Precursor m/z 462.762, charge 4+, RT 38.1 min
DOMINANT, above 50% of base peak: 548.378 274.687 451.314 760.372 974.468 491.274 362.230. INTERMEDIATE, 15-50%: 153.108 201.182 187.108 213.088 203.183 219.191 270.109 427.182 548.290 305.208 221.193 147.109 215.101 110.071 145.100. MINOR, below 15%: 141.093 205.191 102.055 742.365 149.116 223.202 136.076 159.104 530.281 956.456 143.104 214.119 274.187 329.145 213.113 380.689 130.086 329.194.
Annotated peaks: immonium E (102.055), internal DV-CO (187.108), internal DV (215.101), internal GPD (270.109), y2++ (274.687), intact tag (305.208), internal DVN (329.145), b1 (362.230), internal PDVD (427.182), y1 (451.314), b2 (491.274), b3-H2O (530.281), b3 (548.290), b5-H2O (742.365), b5 (760.372), b7-H2O (956.456), b7 (974.468)
Putative peptide: (itraq8)-GEGPDVDVNLPK(itraq8)
Confidence: very high
Formula: C67[13C]14H134N20[15N]2O26
Calculated monoisotopic mass: 1847.0250 Da
Share of listed intensity explained: 58%
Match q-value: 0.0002
Protein's organism: Capra hircus
Stretches of unproven order: P4-D5, V6-D7, V8-L10

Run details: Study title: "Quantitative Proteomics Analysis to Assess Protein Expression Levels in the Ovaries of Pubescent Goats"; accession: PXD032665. The sample under study is from Capra hircus. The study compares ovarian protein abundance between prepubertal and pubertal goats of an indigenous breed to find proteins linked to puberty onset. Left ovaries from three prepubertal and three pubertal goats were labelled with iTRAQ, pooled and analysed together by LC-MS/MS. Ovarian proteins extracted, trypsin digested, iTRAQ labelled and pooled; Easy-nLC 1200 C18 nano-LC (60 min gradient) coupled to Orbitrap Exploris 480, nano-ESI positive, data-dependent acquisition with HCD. Conditions of this sample: strain: Anhui white goat; material: ovary; itraq mix: prepubertal and pubertal ovaries. The digestion used trypsin.